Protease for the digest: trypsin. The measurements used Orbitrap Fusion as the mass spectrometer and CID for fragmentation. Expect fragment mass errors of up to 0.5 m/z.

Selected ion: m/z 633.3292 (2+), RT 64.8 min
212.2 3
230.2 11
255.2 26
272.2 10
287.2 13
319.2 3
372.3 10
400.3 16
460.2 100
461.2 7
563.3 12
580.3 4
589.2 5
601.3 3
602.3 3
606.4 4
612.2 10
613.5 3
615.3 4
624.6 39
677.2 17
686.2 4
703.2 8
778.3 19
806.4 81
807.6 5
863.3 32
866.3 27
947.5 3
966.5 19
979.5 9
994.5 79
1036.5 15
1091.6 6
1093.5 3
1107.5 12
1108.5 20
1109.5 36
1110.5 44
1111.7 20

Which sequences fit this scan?
1) [TMT6plex]-GIYNEGMPR: 99%

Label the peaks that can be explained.
y2 272.2, y4 460.2, y5 589.2, y6 703.2, y7 866.3, y8 979.5, b1 287.2, b2 400.3, b3 563.3, b4 677.2, b5 806.4, b6 863.3, b7 994.5, b8 1091.6, y2-NH3 255.2, y6-NH3 686.2, a2 372.3, a5 778.3, a7 966.5, prec-H2O²⁺ 624.6, y4 13C 461.2

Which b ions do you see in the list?
b1, b2, b3, b4, b5, b6, b7 and b8.

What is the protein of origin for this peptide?
DnaJ subfamily A member 2 (PAPYR_431, A0ABQ8UVP4), residues 320 to 328.

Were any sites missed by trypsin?
Zero.